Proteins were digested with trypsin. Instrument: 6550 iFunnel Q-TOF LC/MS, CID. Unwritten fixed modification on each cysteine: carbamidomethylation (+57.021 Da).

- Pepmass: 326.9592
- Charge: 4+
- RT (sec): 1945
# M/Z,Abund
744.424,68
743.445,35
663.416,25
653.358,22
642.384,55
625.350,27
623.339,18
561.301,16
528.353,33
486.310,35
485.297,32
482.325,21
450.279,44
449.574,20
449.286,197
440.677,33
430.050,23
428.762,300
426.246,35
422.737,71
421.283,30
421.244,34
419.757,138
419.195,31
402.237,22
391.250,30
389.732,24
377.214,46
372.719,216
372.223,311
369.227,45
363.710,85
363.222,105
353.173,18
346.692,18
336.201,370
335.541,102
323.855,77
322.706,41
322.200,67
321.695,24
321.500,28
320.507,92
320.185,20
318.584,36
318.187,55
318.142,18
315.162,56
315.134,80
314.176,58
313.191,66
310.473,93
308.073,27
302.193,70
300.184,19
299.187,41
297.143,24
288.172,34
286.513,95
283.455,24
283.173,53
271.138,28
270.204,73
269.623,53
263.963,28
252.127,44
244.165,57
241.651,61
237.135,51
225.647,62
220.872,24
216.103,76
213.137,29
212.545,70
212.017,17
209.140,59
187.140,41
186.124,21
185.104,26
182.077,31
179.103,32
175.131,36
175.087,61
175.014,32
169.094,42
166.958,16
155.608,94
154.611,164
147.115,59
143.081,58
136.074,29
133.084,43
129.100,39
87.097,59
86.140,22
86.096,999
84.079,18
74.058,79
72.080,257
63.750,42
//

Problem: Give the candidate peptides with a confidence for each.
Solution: HVVLITNVKPGK
Confidence: 0.99
Also possible: none in contention

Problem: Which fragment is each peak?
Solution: imm. L/I = 86.10 | b3 = 336.20 | y7^2+ = 372.22 | y8^2+ = 428.76 | imm. V = 72.08 | b4 = 449.29 | y8-18^2+ = 419.76 | y7-18^2+ = 363.22 | b9^3+ = 335.54 | y7-17^2+ = 363.71 | imm. T = 74.06 | y6-17^2+ = 313.19 | a2 = 209.14 | y1 = 147.12 | imm. L/I isotope = 87.10 | b3-18 = 318.19 | y6 = 642.38 | y3-18 = 283.17 | b2 = 237.14 | precursor-17^4+ = 322.71 | y7 = 743.45 | y5 = 528.35 | b6 = 663.42 | y6^2+ = 321.70 | y2-18 = 186.12 | imm. K-17 = 84.08

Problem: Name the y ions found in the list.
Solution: y1, y5, y6, y7 and y8.

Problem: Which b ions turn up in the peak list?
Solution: b2, b3, b4, b6 and b9.